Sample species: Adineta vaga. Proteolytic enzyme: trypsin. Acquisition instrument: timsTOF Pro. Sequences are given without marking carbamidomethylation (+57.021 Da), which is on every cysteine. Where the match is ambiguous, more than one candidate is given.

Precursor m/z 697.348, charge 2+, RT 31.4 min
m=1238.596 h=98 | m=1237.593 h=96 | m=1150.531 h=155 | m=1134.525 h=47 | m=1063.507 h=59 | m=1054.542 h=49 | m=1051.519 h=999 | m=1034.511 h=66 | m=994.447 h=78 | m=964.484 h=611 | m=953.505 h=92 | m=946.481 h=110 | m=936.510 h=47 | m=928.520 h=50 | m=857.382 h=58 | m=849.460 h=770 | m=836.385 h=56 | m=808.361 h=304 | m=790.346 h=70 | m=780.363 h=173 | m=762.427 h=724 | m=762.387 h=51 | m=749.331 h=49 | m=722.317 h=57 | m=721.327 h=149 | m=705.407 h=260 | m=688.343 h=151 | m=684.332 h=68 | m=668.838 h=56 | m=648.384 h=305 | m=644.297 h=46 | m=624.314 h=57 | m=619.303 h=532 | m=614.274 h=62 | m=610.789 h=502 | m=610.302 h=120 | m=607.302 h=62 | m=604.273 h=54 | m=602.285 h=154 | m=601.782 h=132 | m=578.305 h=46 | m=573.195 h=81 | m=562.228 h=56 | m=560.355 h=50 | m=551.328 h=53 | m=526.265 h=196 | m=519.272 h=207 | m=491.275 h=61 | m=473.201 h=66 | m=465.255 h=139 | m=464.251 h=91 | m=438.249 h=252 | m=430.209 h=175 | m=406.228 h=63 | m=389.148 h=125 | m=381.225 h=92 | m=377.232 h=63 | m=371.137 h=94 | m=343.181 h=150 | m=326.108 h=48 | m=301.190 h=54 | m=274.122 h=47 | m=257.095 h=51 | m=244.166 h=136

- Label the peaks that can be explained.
  244.166 y2, 381.225 y3, 438.249 y4, 551.328 y5, 648.384 y6, 705.407 y7, 762.427 y8, 849.460 y9, 964.484 y10, 1051.519 y11, 526.265 y11²⁺, 1237.593 y12, 619.303 y12²⁺, 668.838 y13²⁺, 343.181 b3, 430.209 b4, 1150.531 b12, 946.481 y10-H2O, 610.302 y12-H2O²⁺, 610.789 y12-NH3²⁺, 688.343 p-H2O²⁺, 274.122 internal WS, 371.137 internal WSD-H2O, 389.148 internal WSD, 1238.596 y12 iso1

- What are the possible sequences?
  GVWSDSGGPLGHPK
Confidence in the match: firm, 99%
Close rivals: none close

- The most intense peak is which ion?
  The ion observed at m/z 1051.519 is y11. It represents the last 11 residues (SDSGGPLGHPK), charge 1+.

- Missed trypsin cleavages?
  None were missed.